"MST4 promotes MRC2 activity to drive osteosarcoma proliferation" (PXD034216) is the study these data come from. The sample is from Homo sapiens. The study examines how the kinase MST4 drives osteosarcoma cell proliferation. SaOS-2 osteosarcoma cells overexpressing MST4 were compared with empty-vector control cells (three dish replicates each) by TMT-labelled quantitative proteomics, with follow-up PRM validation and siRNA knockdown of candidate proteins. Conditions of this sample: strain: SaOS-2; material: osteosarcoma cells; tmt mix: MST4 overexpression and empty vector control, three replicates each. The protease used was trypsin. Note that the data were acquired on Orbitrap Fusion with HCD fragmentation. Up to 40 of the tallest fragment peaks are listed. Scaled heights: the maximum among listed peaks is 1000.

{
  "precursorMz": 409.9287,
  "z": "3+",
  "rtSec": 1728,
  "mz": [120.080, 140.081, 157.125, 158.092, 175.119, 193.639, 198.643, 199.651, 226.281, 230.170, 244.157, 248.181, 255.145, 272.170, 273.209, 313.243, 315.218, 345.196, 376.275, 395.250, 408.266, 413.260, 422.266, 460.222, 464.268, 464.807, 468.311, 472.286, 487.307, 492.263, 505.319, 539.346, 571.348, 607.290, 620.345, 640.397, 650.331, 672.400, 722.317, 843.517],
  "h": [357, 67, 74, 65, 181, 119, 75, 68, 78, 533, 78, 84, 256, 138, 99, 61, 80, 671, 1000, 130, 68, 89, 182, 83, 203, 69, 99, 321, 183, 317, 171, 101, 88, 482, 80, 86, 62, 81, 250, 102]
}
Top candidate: (+229.16)-VRATSVLPR
Match probability: 98%
Modified residues: a TMT 6/10/11-plex tag on the N-terminus
Molecular formula: C51[13C]4H99N16[15N]O14
Calculated monoisotopic mass: 1226.7662 Da
Error: -1.6 ppm
Bonds covered: 5 of 8
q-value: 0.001
Source protein: Spermatogenesis-associated protein 7 (SPATA7, Q9P0W8)
Precursor neutral mass: 1226.764 Da
Order taken from the database: V1-A3, S5-V6
Fragment matches: 158.09 y1-NH3; 175.12 y1; 230.17 intact tag; 255.15 y2-NH3; 272.17 y2; 413.26 b6-H2O²⁺; 422.27 b6²⁺; 468.31 b2-NH3; 539.35 b3-NH3; 571.35 y5; 640.40 b4-NH3; 672.40 y6; 843.52 b6